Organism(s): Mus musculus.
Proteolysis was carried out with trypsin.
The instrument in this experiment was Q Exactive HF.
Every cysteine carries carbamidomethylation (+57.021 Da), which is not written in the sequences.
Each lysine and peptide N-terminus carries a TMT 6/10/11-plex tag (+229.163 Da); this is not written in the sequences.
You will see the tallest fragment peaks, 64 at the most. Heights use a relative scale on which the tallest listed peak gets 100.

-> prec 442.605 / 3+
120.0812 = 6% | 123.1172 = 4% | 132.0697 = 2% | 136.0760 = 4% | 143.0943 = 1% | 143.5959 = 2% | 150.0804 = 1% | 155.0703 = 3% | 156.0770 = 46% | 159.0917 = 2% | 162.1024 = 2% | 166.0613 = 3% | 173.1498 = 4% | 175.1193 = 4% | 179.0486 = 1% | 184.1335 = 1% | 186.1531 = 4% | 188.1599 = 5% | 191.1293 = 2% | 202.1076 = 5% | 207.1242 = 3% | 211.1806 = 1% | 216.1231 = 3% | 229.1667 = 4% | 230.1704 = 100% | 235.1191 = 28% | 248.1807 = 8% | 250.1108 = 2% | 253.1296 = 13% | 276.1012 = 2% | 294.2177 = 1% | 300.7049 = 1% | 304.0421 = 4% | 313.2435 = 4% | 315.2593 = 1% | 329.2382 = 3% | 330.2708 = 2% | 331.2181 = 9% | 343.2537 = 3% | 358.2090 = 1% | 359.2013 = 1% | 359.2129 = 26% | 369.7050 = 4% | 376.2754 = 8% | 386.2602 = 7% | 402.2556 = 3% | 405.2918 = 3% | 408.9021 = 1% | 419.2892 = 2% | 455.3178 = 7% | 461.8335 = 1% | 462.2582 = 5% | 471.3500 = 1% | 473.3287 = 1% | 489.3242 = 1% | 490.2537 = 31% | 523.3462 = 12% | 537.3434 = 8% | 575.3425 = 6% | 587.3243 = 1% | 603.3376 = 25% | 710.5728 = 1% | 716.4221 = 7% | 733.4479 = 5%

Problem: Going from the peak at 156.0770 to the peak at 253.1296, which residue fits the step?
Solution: The two peaks differ by 97.0526; this matches proline (P), residue mass 97.0528.

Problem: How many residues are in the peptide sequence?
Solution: It contains 7 residues.

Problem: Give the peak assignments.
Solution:
* 230.1704 = whole tag
* 156.0770 = y1
* 490.2537 = b2
* 235.1191 = y2-H2O
* 359.2129 = b1
* 603.3376 = b3
* 253.1296 = y2
* 331.2181 = a1
* 537.3434 = b5++
* 716.4221 = b4
* 575.3425 = a3
* 462.2582 = a2

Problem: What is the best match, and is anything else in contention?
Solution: EMLLKPH
Match confidence: 99%
Close rivals: none in contention

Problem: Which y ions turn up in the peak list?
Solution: y1 and y2.

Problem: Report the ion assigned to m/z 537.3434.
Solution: Ion: b5++. m/z: 537.3434. Corresponds to the first 5 residues (EMLLK), charge 2+.